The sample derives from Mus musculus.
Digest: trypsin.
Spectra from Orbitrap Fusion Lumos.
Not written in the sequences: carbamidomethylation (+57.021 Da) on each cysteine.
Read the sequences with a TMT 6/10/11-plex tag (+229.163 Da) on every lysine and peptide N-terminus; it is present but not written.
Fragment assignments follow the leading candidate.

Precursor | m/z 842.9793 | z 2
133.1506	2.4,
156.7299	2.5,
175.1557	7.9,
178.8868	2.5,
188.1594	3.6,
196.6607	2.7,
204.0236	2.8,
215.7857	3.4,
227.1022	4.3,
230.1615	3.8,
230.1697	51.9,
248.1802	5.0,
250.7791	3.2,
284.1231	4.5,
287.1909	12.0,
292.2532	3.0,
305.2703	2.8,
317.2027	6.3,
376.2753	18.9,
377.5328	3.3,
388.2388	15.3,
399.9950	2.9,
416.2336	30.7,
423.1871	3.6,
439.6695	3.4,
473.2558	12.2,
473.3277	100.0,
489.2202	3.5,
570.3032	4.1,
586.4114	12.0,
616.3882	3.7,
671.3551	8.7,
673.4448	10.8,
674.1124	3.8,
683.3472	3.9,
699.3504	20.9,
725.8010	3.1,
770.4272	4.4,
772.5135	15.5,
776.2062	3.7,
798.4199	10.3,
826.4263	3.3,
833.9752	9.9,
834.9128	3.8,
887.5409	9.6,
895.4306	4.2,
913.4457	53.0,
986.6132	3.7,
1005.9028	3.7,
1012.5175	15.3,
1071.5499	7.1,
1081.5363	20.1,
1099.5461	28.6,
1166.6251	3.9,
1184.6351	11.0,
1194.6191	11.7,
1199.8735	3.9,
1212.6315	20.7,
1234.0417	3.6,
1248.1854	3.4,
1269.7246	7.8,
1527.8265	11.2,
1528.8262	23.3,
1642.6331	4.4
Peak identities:
y1 +K 376.2753
y2 +P 473.3277
y3 +L 586.4114
y4 +S 673.4448
y5 +V 772.5135
y6 +D 887.5409
y7 +V 986.6132
y10 +GPE 1269.7246
b1 +G 287.1909
b2 +E 416.2336
b3 +G 473.2558
b4 +P 570.3032
b5 +E 699.3504
b6 +V 798.4199
b7 +D 913.4457
b8 +V 1012.5175
b9 +S 1099.5461
b10 +L 1212.6315
b7-H2O 895.4306
b9-H2O 1081.5363
b10-H2O 1194.6191
a2 388.2388
a5 671.3551
a6 770.4272
a9 1071.5499
a10 1184.6351
p-H2O++ 833.9752
internal PE 227.1022
internal EGP 284.1231
whole tag 230.1697
Peptide call: GEGPEVDVSLPK [very high, 99%]
Mods: only the fixed ones; Molecular formula: C69[13C]8H127N15[15N]2O24; Theoretical neutral mass: 1683.9449 Da; Mass error: -0.5 ppm; Intensity explained: 78%; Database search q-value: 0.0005; Protein match: AHNAK nucleoprotein (Ahnak, E9Q616); Organism: Mus musculus; Order not fixed by the main ion series: none